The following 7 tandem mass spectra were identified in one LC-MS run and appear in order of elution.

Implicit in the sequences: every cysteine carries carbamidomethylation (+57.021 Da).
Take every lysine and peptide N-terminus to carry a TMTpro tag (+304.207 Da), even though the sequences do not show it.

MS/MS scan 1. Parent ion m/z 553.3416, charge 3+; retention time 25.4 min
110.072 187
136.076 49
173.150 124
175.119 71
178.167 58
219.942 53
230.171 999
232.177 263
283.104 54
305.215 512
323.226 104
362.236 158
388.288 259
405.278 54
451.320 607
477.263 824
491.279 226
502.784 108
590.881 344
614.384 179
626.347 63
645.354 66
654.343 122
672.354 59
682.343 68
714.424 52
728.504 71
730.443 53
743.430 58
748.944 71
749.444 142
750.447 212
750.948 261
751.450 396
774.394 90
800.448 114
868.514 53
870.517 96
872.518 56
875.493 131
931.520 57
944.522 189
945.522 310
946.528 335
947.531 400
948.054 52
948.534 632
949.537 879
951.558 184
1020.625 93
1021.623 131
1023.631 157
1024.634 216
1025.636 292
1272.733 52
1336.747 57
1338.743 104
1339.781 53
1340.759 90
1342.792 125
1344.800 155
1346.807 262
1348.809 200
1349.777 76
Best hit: GDPAEKK at M+1, 0.98
Chemical formula: C55[13C]21H128N12[15N]6O21
Ions assigned: 477.263 (b_2) | 451.320 (y_1) | 305.215 (intact tag) | 590.881 (y_5 2+) | 362.236 (b_1) | 774.394 (b_5) | 645.354 (b_4)

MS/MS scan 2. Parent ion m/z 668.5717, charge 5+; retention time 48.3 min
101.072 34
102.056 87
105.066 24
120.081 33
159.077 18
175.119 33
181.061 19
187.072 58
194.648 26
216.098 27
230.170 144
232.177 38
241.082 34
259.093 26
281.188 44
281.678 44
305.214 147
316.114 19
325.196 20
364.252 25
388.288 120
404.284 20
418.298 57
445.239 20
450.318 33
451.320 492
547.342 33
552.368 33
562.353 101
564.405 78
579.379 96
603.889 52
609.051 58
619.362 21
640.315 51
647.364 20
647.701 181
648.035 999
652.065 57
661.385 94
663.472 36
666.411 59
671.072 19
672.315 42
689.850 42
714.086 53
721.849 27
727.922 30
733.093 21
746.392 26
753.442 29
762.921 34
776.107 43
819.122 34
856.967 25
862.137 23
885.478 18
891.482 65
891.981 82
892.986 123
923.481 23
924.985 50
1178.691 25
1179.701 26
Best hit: IENLKGEKEGEGEEESSQK at M+2, 0.99
Chemical formula: C118[13C]28H242N28[15N]8O50
Ions assigned: 451.320 (y_1) | 305.214 (intact tag) | 562.353 (y_2-NH3) | 579.379 (y_2) | 661.385 (b_3) | 102.056 (E immonium) | 666.411 (y_3) | 609.051 (b_8 3+) | 652.065 (b_9 3+) | 418.298 (b_1) | 714.086 (b_11 3+) | 603.889 (b_5 2+) | 281.678 (y_2-NH3 2+) | 776.107 (b_13 3+) | 101.072 (Q immonium) | 819.122 (b_14 3+) | 547.342 (b_2) | 753.442 (y_4) | 862.137 (b_15 3+) | 733.093 (b_12 3+) | 325.196 (y_3-NH3 2+) | 671.072 (b_10 3+) | 316.114 (EGE internal)

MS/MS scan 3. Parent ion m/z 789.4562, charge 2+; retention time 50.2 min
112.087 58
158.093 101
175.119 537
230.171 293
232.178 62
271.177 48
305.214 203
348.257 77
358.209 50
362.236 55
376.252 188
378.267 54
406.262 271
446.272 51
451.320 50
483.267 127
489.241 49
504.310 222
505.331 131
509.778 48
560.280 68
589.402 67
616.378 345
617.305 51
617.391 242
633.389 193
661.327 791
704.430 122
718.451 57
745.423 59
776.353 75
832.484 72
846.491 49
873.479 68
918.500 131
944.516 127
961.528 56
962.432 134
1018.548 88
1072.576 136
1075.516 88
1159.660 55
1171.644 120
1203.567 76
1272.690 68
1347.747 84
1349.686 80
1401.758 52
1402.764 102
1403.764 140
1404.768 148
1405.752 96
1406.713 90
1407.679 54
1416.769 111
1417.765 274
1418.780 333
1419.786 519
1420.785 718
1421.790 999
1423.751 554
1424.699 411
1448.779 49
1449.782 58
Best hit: TVQAQEGLASLR at M+1, 0.99
Chemical formula: C61[13C]7H118N18[15N]2O22
Ions assigned: 175.119 (y_1) | 616.378 (y_6) | 406.262 (b_1) | 305.214 (intact tag) | 633.389 (b_3) | 1072.576 (y_10) | 505.331 (b_2) | 944.516 (y_9) | 704.430 (b_4) | 1171.644 (y_11) | 158.093 (y_1-NH3) | 1018.548 (b_7) | 832.484 (b_5) | 873.479 (y_8) | 745.423 (y_7) | 112.087 (R-NH3 immonium) | 961.528 (b_6) | 378.267 (a_1) | 446.272 (y_4) | 358.209 (y_3-NH3) | 271.177 (y_2-NH3)

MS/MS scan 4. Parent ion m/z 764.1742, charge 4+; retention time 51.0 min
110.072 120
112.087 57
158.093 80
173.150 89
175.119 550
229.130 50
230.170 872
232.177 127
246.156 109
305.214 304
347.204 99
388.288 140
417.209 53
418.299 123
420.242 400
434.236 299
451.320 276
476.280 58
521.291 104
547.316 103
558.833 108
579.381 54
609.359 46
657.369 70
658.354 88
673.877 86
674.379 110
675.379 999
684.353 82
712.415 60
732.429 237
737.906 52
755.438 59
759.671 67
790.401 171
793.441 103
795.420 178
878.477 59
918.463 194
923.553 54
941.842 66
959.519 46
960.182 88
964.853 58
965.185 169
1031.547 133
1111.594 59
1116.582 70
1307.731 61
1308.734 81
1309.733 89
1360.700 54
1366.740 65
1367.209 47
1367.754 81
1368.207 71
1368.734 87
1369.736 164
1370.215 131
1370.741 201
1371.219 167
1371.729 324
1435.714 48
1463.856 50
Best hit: DTYKTEQDKLQDQISTAR at M+1, 0.99
Chemical formula: C113[13C]21H221N29[15N]6O44
Ions assigned: 675.379 (y_6) | 175.119 (y_1) | 420.242 (b_1) | 305.214 (intact tag) | 434.236 (y_4) | 732.429 (y_10 2+) | 918.463 (y_8) | 795.420 (b_8 2+) | 790.401 (y_7) | 1031.547 (y_9) | 674.379 (b_6 2+ 13C) | 246.156 (y_2) | 558.833 (b_4 2+) | 521.291 (b_2) | 793.441 (b_12 3+) | 547.316 (y_5) | 347.204 (y_3) | 658.354 (y_6-NH3) | 673.877 (b_6 2+) | 684.353 (b_3) | 158.093 (y_1-NH3) | 657.369 (y_6-H2O) | 759.671 (precursor-NH3 4+) | 712.415 (b_10 3+) | 878.477 (y_17 3+) | 112.087 (R-NH3 immonium) | 417.209 (y_4-NH3) | 737.906 (b_7 2+) | 229.130 (y_2-NH3) | 1463.856 (y_10) | 609.359 (b_5 2+)

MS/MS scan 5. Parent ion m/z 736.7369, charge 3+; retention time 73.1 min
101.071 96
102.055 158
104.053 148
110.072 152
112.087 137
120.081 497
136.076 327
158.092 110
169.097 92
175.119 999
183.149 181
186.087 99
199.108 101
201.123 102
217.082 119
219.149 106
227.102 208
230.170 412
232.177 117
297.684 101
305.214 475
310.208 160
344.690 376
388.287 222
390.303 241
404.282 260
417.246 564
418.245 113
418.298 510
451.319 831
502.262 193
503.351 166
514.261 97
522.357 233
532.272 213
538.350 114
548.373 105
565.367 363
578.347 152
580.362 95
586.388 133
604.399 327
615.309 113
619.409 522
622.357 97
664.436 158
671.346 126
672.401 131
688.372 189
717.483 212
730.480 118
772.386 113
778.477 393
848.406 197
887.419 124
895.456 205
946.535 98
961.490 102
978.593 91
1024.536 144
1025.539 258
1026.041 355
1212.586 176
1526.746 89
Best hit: IFVGGLSPEVTDRDLER at M+1, 0.99
Chemical formula: C91[13C]7H160N24[15N]2O31
Ions assigned: 175.119 (y_1) | 417.246 (y_3) | 418.298 (b_1) | 120.081 (F immonium) | 305.214 (intact tag) | 778.477 (b_5) | 344.690 (y_5 2+) | 565.367 (b_2) | 390.303 (a_1) | 532.272 (y_4) | 227.102 (PE internal) | 895.456 (y_16 2+) | 502.262 (y_8 2+) | 688.372 (y_5) | 1212.586 (y_10-NH3) | 664.436 (b_3) | 102.055 (E immonium) | 112.087 (R-NH3 immonium) | 671.346 (y_5-NH3) | 887.419 (y_7-NH3) | 217.082 (TD internal) | 615.309 (y_10 2+) | 772.386 (y_14 2+) | 158.092 (y_1-NH3) | 201.123 (LS internal) | 199.108 (PE-CO internal) | 514.261 (y_4-H2O) | 978.593 (b_7) | 1526.746 (y_14-NH3)

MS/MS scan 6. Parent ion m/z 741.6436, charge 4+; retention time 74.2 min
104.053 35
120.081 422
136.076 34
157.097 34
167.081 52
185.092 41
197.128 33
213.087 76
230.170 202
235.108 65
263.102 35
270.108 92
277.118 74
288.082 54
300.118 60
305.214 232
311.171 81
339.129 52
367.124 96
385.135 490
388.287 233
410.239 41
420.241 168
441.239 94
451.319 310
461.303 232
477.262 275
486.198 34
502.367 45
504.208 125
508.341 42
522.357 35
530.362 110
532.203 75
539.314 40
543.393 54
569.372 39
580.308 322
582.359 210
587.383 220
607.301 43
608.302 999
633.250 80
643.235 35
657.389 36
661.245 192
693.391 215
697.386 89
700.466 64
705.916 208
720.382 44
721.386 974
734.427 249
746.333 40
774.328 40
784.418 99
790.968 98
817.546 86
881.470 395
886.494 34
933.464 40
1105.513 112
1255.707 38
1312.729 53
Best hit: DGMLPN[Deamidated]GDFELGPKPSDMK at M+2, 0.90
Chemical formula: C112[13C]21H212N24[15N]6O40S2
Ions assigned: 608.302 (b_3) | 721.386 (b_4) | 385.135 (PN[Deamidated]GD internal) | 120.081 (F immonium) | 881.470 (y_5) | 580.308 (a_3) | 451.319 (y_1) | 477.262 (b_2) | 734.427 (y_8 2+) | 305.214 (intact tag) | 587.383 (GPK internal) | 693.391 (a_4) | 582.359 (y_2) | 705.916 (y_7 2+) | 661.245 (PN[Deamidated]GDFE internal) | 420.241 (b_1) | 1105.513 (b_8) | 530.362 (PK internal) | 784.418 (y_4) | 790.968 (y_9 2+) | 441.239 (y_5 2+) | 270.108 (PN[Deamidated]G internal) | 697.386 (y_3) | 213.087 (PN[Deamidated] internal) | 532.203 (PN[Deamidated]GDF internal) | 277.118 (FE internal) | 235.108 (DF-CO internal) | 700.466 (LGPK internal) | 300.118 (PSD internal) | 288.082 (N[Deamidated]GD internal) | 167.081 (PS-H2O internal) | 502.367 (PK-CO internal) | 185.092 (PS internal) | 933.464 (b_6) | 657.389 (y_6 2+) | 104.053 (M immonium) | 263.102 (DF internal) | 157.097 (PS-CO internal)

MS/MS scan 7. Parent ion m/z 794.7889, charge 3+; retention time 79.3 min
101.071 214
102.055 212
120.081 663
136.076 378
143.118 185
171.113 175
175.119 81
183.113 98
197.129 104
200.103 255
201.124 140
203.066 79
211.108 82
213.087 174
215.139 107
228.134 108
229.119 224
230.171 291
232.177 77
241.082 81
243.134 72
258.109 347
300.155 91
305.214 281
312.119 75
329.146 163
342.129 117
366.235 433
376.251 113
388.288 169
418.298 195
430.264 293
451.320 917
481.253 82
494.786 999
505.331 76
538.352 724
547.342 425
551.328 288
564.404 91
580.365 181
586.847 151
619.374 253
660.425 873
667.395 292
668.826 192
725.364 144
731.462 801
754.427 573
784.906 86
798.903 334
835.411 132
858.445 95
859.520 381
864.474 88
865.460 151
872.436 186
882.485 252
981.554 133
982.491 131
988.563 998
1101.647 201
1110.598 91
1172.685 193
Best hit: LEIAQEIAVEVQSESK at M+1, 0.99
Chemical formula: C92[13C]14H179N21[15N]4O35
Ions assigned: 988.563 (b_6) | 451.320 (y_1) | 660.425 (b_3) | 731.462 (b_4) | 538.352 (y_2) | 754.427 (y_4) | 547.342 (b_2) | 859.520 (b_5) | 258.109 (QE internal) | 667.395 (y_3) | 305.214 (intact tag) | 200.103 (AQ internal) | 882.485 (y_5) | 229.119 (VE internal) | 101.071 (Q immonium) | 102.055 (E immonium) | 1101.647 (b_7) | 418.298 (b_1) | 1172.685 (b_8) | 143.118 (AV-CO internal) | 171.113 (AV internal) | 329.146 (AQE internal) | 865.460 (y_5-NH3) | 201.124 (VE-CO internal) | 981.554 (y_6) | 228.134 (VQ internal) | 215.139 (EI-CO internal) | 300.155 (AVE internal) | 1110.598 (y_7) | 864.474 (y_5-H2O) | 211.108 (VE-H2O internal) | 243.134 (EI internal)

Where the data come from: Species: Arabidopsis thaliana. Recorded for this sample: material: seedlings; medium: MS solid medium. The digestion used trypsin. Which instrument and fragmentation? Q Exactive HF and HCD.